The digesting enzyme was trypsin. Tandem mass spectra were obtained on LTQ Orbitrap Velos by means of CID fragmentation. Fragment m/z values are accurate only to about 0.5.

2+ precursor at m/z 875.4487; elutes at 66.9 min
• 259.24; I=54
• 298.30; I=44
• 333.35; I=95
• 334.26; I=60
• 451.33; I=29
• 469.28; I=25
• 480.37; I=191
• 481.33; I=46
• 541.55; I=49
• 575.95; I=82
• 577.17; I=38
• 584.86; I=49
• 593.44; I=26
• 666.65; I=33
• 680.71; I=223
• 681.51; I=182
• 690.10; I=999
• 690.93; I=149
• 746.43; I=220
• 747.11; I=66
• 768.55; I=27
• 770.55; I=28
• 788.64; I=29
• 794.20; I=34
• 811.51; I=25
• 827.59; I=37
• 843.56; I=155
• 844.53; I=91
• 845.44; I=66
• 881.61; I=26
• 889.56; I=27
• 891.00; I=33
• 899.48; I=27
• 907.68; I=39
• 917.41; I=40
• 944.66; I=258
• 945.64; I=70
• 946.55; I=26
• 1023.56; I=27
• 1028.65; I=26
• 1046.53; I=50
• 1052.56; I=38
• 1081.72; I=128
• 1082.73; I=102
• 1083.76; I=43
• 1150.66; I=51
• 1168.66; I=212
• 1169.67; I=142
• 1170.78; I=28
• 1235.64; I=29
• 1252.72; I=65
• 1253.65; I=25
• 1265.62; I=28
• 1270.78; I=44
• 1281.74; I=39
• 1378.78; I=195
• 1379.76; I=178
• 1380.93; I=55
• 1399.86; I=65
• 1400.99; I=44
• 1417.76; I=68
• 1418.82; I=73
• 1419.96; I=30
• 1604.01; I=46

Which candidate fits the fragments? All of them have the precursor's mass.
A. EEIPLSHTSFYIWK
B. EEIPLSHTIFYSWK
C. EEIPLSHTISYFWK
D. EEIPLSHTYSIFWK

D, i.e. EEIPLSHTYSIFWK.

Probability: 0.99
Peaks accounted for: 690.10 y(11)^2, 944.66 y(7), 746.43 y(12)^2, 1168.66 y(9), 1378.78 y(11), 480.37 y(3), 1379.76 y(11) 13C, 843.56 y(6), 1169.67 y(9) 13C, 1081.72 y(8), 1082.73 y(8) 13C, 333.35 y(2), 844.53 y(6) 13C, 575.95 y(9)-H2O^2, 1418.82 b(12) 13C, 945.64 y(7) 13C, 1417.76 b(12), 1399.86 b(12)-H2O, 1252.72 b(11)-H2O, 259.24 b(2), 1150.66 y(9)-H2O, 584.86 y(9)^2, 541.55 y(8)^2, 481.33 y(3) 13C, 1270.78 b(11), 1400.99 b(12)-H2O 13C, 1281.74 y(10), 907.68 b(8), 1052.56 b(9)-H2O, 451.33 b(4)-H2O, 788.64 b(7)-H2O, 889.56 b(8)-H2O, 593.44 y(4), 469.28 b(4), 1253.65 b(11)-H2O 13C